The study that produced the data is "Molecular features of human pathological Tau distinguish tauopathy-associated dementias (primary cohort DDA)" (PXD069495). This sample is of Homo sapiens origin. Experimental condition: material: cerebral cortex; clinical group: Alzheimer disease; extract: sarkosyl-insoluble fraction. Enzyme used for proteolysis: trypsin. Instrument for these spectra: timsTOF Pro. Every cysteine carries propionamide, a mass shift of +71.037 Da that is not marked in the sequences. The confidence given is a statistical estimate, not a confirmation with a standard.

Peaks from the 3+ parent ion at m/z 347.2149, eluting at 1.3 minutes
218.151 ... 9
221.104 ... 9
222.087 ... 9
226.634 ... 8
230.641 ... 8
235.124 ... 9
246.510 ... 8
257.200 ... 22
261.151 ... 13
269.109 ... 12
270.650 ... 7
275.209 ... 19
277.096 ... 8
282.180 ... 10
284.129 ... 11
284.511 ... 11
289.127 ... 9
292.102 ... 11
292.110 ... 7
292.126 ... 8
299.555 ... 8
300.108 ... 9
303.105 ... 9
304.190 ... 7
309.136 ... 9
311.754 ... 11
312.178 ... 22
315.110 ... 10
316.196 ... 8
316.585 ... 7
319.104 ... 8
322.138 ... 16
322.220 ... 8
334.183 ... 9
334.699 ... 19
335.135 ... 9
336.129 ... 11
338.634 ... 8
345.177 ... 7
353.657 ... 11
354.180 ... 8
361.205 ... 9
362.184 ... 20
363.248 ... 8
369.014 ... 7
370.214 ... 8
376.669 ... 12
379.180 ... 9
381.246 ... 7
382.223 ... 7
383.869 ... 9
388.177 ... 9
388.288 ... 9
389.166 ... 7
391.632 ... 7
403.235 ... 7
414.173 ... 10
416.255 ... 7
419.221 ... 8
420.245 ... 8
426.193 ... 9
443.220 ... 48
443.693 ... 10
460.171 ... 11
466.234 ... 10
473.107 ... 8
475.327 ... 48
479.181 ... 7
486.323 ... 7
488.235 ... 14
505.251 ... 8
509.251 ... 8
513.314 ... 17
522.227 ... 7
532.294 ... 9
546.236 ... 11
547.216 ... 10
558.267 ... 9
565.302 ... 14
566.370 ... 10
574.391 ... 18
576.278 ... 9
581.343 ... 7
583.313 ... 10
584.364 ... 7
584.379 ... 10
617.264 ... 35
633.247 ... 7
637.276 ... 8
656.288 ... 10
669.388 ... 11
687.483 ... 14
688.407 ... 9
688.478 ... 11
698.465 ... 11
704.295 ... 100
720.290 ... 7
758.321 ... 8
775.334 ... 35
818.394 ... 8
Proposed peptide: NTHLVSLKK
Reliability: highly likely
Could also be: none
Modified residues: none
Monoisotopic mass: 1038.6186 Da
Precursor error: +4.1 ppm
Bond coverage: 5 of 8
Measured neutral mass: 1038.623 Da
Explained peaks: 275.209 = y2; 336.129 = b3-NH3; 388.288 = y3; 466.234 = b4; 475.327 = y4; 565.302 = b5; 574.391 = y5; 687.483 = y6